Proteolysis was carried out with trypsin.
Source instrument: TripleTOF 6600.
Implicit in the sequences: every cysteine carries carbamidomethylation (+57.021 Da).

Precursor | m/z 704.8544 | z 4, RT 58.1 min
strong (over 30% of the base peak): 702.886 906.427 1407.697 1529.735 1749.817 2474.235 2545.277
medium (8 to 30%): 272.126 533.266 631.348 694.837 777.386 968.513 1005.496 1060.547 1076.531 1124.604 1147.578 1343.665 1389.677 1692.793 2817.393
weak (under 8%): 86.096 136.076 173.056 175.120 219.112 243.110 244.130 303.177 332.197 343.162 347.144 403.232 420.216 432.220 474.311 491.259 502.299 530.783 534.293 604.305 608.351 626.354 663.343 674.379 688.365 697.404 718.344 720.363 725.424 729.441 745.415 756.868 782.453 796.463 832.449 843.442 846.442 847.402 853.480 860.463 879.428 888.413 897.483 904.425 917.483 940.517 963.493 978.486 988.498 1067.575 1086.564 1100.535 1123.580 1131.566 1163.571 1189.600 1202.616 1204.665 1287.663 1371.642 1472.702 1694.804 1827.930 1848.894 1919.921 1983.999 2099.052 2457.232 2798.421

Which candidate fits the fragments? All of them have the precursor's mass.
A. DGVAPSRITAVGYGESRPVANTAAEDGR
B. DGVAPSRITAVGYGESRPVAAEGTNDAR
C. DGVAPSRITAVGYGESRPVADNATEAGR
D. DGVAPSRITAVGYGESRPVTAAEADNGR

C; DGVAPSRITAVGYGESRPVADNATEAGR.

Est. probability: 99%
Fragment assignments: 175.120 [y1]; 303.177 [y3]; 432.220 [y4]; 533.266 [y5]; 604.305 [y6]; 718.344 [y7]; 904.425 [y9]; 1100.535 [y11]; 1343.665 [y13]; 1472.702 [y14]; 1529.735 [y15]; 1692.793 [y16]; 1749.817 [y17]; 1848.894 [y18]; 1919.921 [y19]; 2474.235 [y24]; 2545.277 [y25]; 173.056 [b2]; 272.126 [b3]; 343.162 [b4]; 897.483 [b9]; 968.513 [b10]; 1067.575 [b11]; 534.293 [b11++]; 1124.604 [b12]; 1287.663 [b13]; 1983.999 [b20]; 2099.052 [b21]; 663.343 [y13-H2O++]; 756.868 [y15-NH3++]; 2457.232 [y24-NH3]; 244.130 [a3]; 940.517 [a10]; 86.096 [imm L/I]; 136.076 [imm Y]
Another precursor seems to contribute: QMSPMSAEATVVR (2+, m/z 703.84): 674.379 [y6]; 745.415 [y7]; 832.449 [y8]; 963.493 [y9]; 1060.547 [y10]; 1147.578 [y11]